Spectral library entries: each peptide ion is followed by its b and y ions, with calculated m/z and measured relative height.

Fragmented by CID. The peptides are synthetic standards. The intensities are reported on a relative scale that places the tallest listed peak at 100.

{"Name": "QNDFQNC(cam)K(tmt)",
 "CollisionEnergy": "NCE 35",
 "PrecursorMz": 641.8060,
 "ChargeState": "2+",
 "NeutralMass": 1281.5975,
 "m_z": [243.109,358.136,376.276,389.708,463.242,505.204,520.755,536.306,577.777,650.349,747.306,778.408,907.336,925.476,1040.503],
 "rel_int": [6,6,76,14,18,13,5,77,17,100,8,54,5,15,10],
 "annotation": ["b2+","b3+","y1+","y4++","y5++","b4+","y6++","y2+","y7++","y3+","b6+","y4+","b7+","y5+","y6+"]}

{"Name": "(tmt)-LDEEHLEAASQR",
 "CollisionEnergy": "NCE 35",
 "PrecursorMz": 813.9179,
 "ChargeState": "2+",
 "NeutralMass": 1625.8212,
 "m_z": [303.178,343.254,390.210,458.281,461.247,483.758,532.284,548.280,583.798,585.281,587.324,619.317,661.326,662.833,716.366,726.862,774.410,853.425,911.469,966.509,1040.512,1095.552,1166.589,1169.555,1237.626,1284.582,1324.658,1452.717],
 "rel_int": [2,18,8,100,11,8,76,24,34,2,40,14,29,12,60,9,31,36,69,27,38,66,17,88,17,38,3,15],
 "annotation": ["y2+","b1+","y3+","b2+","y4+","b6++","y5+","b7++","b8++","y10++","b3+","b9++","y6+","b10++","b4+","b11++","y7+","b5+","y8+","b6+","y9+","b7+","b8+","y10+","b9+","y11+","b10+","b11+"]}

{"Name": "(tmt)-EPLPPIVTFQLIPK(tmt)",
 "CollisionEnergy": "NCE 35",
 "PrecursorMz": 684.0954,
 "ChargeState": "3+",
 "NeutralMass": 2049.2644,
 "m_z": [376.276,473.328,569.350,586.413,587.873,666.402,699.497,827.555,876.539,975.608,1076.655,1223.724],
 "rel_int": [1,100,6,17,5,1,4,3,3,6,1,1],
 "annotation": ["y1+","y2+","b3+","y3+","y8++","b4+","y4+","y5+","b6+","b7+","b8+","b9+"]}

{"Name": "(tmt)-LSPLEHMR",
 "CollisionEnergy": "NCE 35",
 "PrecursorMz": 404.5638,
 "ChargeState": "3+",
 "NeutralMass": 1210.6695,
 "m_z": [175.119,222.113,286.634,306.159,343.254,391.703,430.286,435.219,443.218,453.766,519.286,527.339,572.261,640.423,685.345,769.466],
 "rel_int": [7,43,11,40,4,16,100,2,88,34,9,7,99,48,10,25],
 "annotation": ["y1+","y3++","y4++","y2+","b1+","y6++","b2+","y7++","y3+","b6++","b7++","b3+","y4+","b4+","y5+","b5+"]}